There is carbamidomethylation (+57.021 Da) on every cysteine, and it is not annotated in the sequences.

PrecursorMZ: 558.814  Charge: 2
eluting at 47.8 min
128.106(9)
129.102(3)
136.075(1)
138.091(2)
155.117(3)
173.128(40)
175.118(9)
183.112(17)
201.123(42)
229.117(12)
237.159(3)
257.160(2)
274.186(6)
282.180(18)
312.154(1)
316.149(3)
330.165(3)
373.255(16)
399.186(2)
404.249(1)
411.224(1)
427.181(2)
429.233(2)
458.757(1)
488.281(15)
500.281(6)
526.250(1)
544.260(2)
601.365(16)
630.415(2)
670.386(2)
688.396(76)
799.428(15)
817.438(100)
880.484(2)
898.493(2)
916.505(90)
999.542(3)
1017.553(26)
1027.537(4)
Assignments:
ion	m/z
y(5)	601.365
y(6) +S	688.396
y(7) +E	817.438
y(8) +V	916.505
y(8)^2	458.757
y(9) +T	1017.553
b(2) +VT	201.123
b(4) +VE	429.233
y(1)-18	129.102
y(6)-18	670.386
y(7)-18	799.428
y(8)-18	898.493
y(9)-18	999.542
y(9)-18^2	500.281
b(2)-18	183.112
b(3)-18	282.180
b(4)-18	411.224
a(2)	173.128
internal VE	229.117
internal TVE-18	312.154
internal VES	316.149
internal TVE	330.165
Best hit: VTVESNQVLK
Estimated confidence: 0.99
Not ruled out: none found
Elemental formula: C48H85N13O17; Calculated mass: 1115.6186 Da; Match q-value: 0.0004; Precursor neutral mass: 1115.613 Da; Stretches of unproven order: N6-K10

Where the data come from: The digestion used trypsin. MS instrument: Orbitrap Fusion Lumos | fragmentation: HCD.